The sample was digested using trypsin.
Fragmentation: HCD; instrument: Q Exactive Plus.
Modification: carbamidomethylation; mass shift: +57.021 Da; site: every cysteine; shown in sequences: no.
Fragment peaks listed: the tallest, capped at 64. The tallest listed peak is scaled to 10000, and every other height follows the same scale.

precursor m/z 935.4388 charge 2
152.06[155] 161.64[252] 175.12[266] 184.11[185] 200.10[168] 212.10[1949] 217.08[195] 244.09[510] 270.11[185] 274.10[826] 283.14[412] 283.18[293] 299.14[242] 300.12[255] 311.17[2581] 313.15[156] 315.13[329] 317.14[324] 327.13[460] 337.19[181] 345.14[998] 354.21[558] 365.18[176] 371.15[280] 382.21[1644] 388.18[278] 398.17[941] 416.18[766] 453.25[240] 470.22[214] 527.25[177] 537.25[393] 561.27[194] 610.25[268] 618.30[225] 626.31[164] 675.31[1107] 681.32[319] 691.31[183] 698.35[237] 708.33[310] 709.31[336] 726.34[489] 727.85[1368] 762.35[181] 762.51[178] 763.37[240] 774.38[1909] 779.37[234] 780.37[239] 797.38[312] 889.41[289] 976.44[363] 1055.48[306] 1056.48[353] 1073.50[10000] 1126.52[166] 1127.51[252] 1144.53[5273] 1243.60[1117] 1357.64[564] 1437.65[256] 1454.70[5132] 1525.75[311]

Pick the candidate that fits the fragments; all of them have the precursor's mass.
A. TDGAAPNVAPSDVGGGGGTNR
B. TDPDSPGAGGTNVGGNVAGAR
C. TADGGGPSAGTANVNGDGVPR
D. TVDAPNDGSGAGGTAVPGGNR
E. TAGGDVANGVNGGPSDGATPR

TDGAAPNVAPSDVGGGGGTNR, option A.

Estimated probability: 0.99
Ion assignments: 175.12 is y1, 184.11 is int PN-CO, 200.10 is int GAA, 212.10 is int PN, 217.08 is b2, 244.09 is int DGA, 274.10 is b3, 283.14 is int APN, 300.12 is int PSD, 311.17 is int PNV, 315.13 is int DGAA, 317.14 is a4, 327.13 is b4-H2O, 345.14 is b4, 371.15 is int APSD, 382.21 is int APNV, 388.18 is a5, 398.17 is b5-H2O, 416.18 is b5, 537.25 is y12^2+, 561.27 is y6, 610.25 is b7-NH3, 618.30 is y7, 675.31 is y8, 698.35 is a8, 708.33 is b8-H2O, 709.31 is b8-NH3, 726.34 is b8, 727.85 is y16^2+, 763.37 is y17^2+, 774.38 is y9, 779.37 is b9-H2O, 797.38 is b9, 889.41 is y10, 976.44 is y11, 1055.48 is y12-H2O, 1056.48 is y12-NH3, 1073.50 is y12, 1126.52 is y13-H2O, 1127.51 is y13-NH3, 1144.53 is y13, 1243.60 is y14, 1357.64 is y15, 1454.70 is y16, 1525.75 is y17